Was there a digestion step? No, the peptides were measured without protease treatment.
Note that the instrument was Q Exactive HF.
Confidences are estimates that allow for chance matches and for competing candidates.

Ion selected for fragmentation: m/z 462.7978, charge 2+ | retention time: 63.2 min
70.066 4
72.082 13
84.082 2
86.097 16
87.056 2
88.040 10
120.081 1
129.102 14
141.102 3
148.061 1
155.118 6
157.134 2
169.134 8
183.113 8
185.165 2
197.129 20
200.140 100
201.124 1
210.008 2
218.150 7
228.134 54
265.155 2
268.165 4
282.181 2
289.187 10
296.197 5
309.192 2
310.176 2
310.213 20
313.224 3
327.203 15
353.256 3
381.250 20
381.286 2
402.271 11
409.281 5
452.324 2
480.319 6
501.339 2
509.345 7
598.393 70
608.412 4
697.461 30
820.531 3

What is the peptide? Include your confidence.
NIVPVIAKA (99%)

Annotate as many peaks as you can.
m/z 218.150: y2
m/z 289.187: y3
m/z 402.271: y4
m/z 501.339: y5
m/z 598.393: y6
m/z 697.461: y7
m/z 228.134: b2
m/z 327.203: b3
m/z 201.124: y2-NH3
m/z 309.192: b3-H2O
m/z 310.176: b3-NH3
m/z 87.056: a1
m/z 200.140: a2
m/z 169.134: int VP-CO
m/z 197.129: int VP
m/z 296.197: int VPV
m/z 310.213: int IVP
m/z 313.224: int IAK
m/z 381.250: int PVIA
m/z 409.281: int IVPV
m/z 509.345: int PVIAK
m/z 70.066: P immonium
m/z 72.082: V immonium
m/z 84.082: K-NH3 immonium
m/z 86.097: L/I immonium

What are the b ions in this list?
b2 and b3.

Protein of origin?
Septin-2 (SEPTIN2, Q15019), residues 176 to 184 (shared; other genes: 1).

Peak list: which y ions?
y2, y3, y4, y5, y6 and y7.